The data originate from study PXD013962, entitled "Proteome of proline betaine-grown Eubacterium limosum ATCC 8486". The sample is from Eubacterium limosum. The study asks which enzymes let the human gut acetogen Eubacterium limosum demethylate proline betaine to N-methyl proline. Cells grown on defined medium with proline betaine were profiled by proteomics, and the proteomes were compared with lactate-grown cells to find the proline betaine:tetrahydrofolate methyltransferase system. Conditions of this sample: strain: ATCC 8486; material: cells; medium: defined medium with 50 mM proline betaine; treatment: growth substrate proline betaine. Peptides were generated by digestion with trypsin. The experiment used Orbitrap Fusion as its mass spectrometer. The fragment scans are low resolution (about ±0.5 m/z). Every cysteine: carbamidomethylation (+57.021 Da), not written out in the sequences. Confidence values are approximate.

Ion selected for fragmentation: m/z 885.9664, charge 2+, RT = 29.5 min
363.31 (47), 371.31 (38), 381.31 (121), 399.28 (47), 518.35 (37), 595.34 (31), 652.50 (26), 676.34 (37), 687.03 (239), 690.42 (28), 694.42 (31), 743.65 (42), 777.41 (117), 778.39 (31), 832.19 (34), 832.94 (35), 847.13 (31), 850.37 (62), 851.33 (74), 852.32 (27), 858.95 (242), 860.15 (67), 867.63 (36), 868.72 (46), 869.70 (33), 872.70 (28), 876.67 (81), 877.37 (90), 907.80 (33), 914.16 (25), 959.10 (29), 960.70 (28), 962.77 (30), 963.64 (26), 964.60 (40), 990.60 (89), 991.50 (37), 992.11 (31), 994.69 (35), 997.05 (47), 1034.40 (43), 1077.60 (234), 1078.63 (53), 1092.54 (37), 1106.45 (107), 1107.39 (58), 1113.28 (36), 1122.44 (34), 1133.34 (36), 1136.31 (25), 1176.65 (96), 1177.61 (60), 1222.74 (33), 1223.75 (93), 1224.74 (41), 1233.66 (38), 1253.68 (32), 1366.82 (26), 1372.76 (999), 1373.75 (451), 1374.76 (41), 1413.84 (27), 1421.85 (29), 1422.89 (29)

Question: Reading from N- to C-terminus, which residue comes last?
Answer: It is arginine (R).

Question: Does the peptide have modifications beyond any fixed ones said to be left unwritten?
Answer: No, none to report.

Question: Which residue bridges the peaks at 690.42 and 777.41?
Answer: The gap is 86.99, which matches serine (S), residue mass 87.03.

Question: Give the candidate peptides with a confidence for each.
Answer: TPSIPVVSNVSGDIETR - 99%

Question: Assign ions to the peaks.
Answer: y4 518.35; y6 690.42; y7 777.41; y9 990.60; y10 1077.60; y11 1176.65; y13 1372.76; y13^2+ 687.03; b4 399.28; b6 595.34; b7 694.42; b10 994.69; b13 1253.68; b14 1366.82; b4-H2O 381.31; a4 371.31; y7 isotope 778.39; y9 isotope 991.50; y10 isotope 1078.63; y11 isotope 1177.61; y13 isotope 1373.75